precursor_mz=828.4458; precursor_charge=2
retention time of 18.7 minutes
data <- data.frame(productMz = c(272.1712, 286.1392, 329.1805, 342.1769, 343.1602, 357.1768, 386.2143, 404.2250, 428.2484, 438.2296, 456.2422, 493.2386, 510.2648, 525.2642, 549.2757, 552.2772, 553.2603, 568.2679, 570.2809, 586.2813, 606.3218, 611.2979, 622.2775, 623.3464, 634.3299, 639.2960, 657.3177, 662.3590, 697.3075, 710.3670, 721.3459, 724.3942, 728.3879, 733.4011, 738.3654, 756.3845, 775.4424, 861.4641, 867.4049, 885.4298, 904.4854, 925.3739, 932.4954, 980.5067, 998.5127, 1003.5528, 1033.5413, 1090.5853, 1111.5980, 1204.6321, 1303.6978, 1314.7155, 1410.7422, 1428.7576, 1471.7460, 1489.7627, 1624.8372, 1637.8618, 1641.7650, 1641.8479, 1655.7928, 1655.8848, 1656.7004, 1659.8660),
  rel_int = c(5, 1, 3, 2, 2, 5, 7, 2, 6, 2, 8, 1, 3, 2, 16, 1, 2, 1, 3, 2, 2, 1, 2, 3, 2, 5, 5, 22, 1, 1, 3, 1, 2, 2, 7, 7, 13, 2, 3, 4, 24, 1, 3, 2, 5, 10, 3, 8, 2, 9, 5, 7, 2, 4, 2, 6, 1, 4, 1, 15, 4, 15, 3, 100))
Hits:
* INNPALTAQVMVASAR, 0.90
Modified residues: none | Theoretical neutral mass: 1654.8825 Da | Error: -3.3 ppm | Share of listed intensity explained: 16% | Protein match: Meso-diaminopimelate D-dehydrogenase (Amuc_0581, B2UPE1) | Position in protein: 245-260
Peak labels: 342.18 -> b3, 386.21 -> y4-H2O, 404.23 -> y4, 493.24 -> b5-NH3, 510.26 -> b5, 606.32 -> b6-NH3, 623.35 -> b6, 634.33 -> y6, 724.39 -> b7, 733.40 -> y7, 861.46 -> y8, 932.50 -> y9, 1033.54 -> y10, 1314.72 -> y13, 1410.74 -> b14, 1428.76 -> y14, 1655.88 -> precursor

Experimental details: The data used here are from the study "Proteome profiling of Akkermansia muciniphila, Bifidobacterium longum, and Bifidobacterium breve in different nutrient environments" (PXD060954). Sampled organism(s): Akkermansia muciniphila ATCC BAA-835. The sample: strain: ATCC BAA-835; treatment: monoculture; medium: BHI base medium; material: cell pellet; time: 24 h. Digest: trypsin. The experiment used timsTOF Pro as its mass spectrometer.